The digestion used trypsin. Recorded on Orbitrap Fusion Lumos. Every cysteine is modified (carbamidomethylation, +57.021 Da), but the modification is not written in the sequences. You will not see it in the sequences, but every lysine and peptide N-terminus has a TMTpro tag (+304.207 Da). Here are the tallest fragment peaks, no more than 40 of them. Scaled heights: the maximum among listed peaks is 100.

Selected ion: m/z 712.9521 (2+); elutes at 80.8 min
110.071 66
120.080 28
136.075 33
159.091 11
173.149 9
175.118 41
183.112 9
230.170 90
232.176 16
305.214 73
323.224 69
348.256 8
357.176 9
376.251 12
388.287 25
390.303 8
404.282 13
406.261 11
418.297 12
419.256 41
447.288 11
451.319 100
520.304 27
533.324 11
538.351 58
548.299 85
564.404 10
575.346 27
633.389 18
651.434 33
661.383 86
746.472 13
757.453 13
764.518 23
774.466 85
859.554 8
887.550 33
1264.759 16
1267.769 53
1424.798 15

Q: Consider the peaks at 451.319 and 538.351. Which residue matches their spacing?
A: A difference of 87.032 is observed; it matches serine (S), residue mass 87.032.

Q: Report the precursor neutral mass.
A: (m/z − 1.00728) × 2 = 1423.890 Da.

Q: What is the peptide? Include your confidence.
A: NELLLSK (99%)

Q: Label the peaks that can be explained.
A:
- tag ion, 305.21
- b1, 419.26
- y1, 451.32
- a2, 520.30
- y2, 538.35
- b2, 548.30
- a3, 633.39
- y3, 651.43
- b3, 661.38
- a4, 746.47
- y4, 764.52
- b4, 774.47
- a5, 859.55
- b5, 887.55

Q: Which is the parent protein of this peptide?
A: Coiled-coil domain-containing protein 93 (Ccdc93, Q7TQK5), residues 617 to 623.

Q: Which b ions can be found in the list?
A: b1, b2, b3, b4 and b5.

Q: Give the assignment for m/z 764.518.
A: The signal at m/z 764.518 is annotated y4: the last 4 residues (LLSK), charge 1+.

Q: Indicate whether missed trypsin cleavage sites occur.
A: There are none.